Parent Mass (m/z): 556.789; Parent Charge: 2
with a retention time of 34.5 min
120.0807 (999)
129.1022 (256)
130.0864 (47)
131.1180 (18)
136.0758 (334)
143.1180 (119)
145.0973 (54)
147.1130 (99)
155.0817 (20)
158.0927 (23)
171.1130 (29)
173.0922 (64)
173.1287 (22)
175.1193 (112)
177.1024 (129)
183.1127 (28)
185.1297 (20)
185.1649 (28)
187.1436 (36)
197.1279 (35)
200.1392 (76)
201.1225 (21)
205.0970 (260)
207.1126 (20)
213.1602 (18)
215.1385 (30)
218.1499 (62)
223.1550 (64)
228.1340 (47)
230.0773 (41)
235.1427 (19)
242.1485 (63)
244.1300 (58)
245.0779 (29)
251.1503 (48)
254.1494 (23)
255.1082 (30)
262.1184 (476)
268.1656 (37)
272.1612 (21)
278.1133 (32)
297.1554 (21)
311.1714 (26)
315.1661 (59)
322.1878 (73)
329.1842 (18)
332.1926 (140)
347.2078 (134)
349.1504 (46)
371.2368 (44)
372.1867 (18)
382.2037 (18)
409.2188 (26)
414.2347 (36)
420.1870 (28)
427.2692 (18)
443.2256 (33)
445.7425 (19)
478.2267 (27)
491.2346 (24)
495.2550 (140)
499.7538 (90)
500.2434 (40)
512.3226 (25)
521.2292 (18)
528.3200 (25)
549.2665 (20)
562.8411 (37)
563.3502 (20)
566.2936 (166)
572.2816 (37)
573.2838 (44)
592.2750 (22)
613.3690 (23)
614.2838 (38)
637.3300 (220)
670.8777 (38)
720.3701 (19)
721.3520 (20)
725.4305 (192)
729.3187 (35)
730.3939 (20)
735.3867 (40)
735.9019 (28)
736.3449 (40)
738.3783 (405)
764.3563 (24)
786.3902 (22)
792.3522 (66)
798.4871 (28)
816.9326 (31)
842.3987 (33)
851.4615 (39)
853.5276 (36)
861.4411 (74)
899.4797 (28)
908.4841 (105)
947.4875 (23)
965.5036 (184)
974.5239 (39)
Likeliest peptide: FGGLTAAYNAK
Assignment confidence: 0.99
Could also be: n/a
Modifications: none; Formula: C51H77N13O15; Calculated monoisotopic mass: 1111.5662 Da; Explained intensity: 69%; Backbone bonds with an ion: 10 of 10; Order not shown by the fragments: none
What each peak is: 120.0807 [immonium F] | 129.1022 [y1-H2O] | 130.0864 [y1-NH3] | 136.0758 [immonium Y] | 143.1180 [GL-CO internal] | 145.0973 [TA-CO internal] | 147.1130 [y1] | 155.0817 [TA-H2O internal] | 171.1130 [GL internal] | 173.0922 [TA internal] | 177.1024 [a2] | 187.1436 [LT-CO internal] | 197.1279 [LT-H2O internal] | 200.1392 [y2-H2O] | 201.1225 [y2-NH3] | 205.0970 [b2] | 215.1385 [LT internal] | 218.1499 [y2] | 228.1340 [GGL internal] | 244.1300 [TAA internal] | 254.1494 [GLT-H2O internal] | 262.1184 [b3] | 272.1612 [GLT internal] | 278.1133 [YN internal] | 315.1661 [y3-NH3] | 329.1842 [GGLT internal] | 332.1926 [y3] | 349.1504 [AYN internal] | 420.1870 [AAYN internal] | 445.7425 [y9-H2O²⁺] | 478.2267 [y4-NH3] | 495.2550 [y4] | 549.2665 [y5-NH3] | 566.2936 [y5] | 637.3300 [y6] | 720.3701 [y7-H2O] | 721.3520 [y7-NH3] | 738.3783 [y7] | 851.4615 [y8] | 908.4841 [y9] | 947.4875 [y10-H2O] | 965.5036 [y10]

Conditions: Experimental condition: organism: Metallosphaera javensis and Candidatus Micrarchaeota ARM-1; material: whole cells; treatment: co-culture with symbiont ARM-1. Cleavage enzyme: trypsin. Spectra were acquired by HCD fragmentation; the instrument was Orbitrap Exploris 480.